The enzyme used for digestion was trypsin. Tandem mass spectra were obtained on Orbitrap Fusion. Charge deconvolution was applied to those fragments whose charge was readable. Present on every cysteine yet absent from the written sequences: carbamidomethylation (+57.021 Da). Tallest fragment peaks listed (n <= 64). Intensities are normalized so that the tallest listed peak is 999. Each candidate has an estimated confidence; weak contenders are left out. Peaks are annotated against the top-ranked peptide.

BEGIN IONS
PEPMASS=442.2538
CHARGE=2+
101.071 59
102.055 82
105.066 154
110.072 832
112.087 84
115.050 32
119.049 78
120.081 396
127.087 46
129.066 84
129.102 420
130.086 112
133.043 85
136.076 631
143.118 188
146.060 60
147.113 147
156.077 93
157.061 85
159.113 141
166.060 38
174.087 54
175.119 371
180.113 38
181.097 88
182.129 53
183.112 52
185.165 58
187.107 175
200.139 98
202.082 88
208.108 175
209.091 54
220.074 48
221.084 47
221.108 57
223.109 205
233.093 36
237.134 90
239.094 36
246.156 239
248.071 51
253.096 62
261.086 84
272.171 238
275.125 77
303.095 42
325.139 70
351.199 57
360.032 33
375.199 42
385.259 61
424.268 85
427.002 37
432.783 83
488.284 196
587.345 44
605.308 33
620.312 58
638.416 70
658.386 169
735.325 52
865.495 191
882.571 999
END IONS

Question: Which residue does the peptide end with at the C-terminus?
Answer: Arginine [R].

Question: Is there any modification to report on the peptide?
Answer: No modifications to list.

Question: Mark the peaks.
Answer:
175.119,y1
246.156,y2
375.199,y3
488.284,y4
587.345,y5
658.386,y6
208.108,b2-H2O
209.091,b2-NH3
101.071,a1
102.055,Imm-E
112.087,Imm-R-NH3

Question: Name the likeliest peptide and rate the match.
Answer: QPAVIEAR
Reliability: almost certain, 99%

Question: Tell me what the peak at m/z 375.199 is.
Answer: m/z 375.199 is due to y3, that is, the last 3 residues (EAR), charge 1+.